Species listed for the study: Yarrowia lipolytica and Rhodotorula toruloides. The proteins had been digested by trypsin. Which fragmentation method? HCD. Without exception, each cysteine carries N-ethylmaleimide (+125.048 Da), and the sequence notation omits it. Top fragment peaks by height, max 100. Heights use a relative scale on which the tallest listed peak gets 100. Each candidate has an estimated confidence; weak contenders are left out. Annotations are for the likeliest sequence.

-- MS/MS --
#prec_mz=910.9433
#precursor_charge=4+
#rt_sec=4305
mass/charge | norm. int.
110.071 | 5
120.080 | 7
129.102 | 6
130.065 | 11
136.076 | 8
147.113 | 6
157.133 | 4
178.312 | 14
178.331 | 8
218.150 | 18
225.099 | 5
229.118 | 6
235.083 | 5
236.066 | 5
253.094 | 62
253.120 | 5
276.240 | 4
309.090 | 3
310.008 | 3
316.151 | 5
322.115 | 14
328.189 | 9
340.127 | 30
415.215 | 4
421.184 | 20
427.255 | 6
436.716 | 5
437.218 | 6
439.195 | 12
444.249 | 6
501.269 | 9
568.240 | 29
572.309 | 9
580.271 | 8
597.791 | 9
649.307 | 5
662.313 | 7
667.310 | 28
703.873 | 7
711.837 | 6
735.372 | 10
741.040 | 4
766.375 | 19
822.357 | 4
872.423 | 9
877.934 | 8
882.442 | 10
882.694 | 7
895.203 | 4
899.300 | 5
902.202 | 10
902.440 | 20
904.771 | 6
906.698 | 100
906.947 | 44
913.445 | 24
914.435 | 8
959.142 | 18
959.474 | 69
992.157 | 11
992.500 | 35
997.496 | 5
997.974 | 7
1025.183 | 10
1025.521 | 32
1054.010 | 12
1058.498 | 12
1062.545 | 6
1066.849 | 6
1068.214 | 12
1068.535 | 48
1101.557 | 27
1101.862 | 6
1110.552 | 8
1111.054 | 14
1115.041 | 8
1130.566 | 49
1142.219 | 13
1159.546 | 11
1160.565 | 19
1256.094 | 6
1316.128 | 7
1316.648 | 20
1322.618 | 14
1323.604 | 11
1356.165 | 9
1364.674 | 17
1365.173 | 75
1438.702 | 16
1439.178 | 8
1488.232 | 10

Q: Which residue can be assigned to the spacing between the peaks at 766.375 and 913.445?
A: Between the peaks lies a gap of 147.070, matching phenylalanine (F), for which the residue mass is 147.068.

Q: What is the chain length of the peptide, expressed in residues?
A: The peptide has 33 residues.

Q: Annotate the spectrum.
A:
immonium H: 110.071
immonium F: 120.080
y1-H2O: 129.102
immonium Y: 136.076
y1: 147.113
y2: 218.150
a2: 225.099
int(VE): 229.118
b2-H2O: 235.083
b2: 253.094
int(SVE): 316.151
b3-H2O: 322.115
int(VEV): 328.189
b3: 340.127
b4-H2O: 421.184
int(VEVV): 427.255
y8²⁺: 436.716
y8²⁺ iso1: 437.218
b4: 439.195
y4: 444.249
y5: 501.269
b5: 568.240
y6: 572.309
y11²⁺: 580.271
b11²⁺: 597.791
b6-H2O: 649.307
b12²⁺: 662.313
b6: 667.310
y7: 735.372
b7: 766.375
y8: 872.423
prec-NH3⁴⁺: 906.698
prec-NH3⁴⁺ iso1: 906.947
b8: 913.445
y26³⁺: 959.142
y27³⁺: 992.157
b9-H2O: 992.500
y28³⁺: 1025.183
y28³⁺ iso1: 1025.521
b19²⁺: 1054.010
y10: 1058.498
y29³⁺: 1068.214
b20-H2O²⁺: 1101.557
b20²⁺: 1110.552
b20²⁺ iso1: 1111.054
y11: 1159.546
y24²⁺: 1316.128
y12: 1322.618
b12: 1323.604
y25-NH3²⁺: 1356.165
y25²⁺: 1364.674

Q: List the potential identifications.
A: DHSVEVVFPPSEQGRDDVLLVYTGEHYAGPEAK (99%)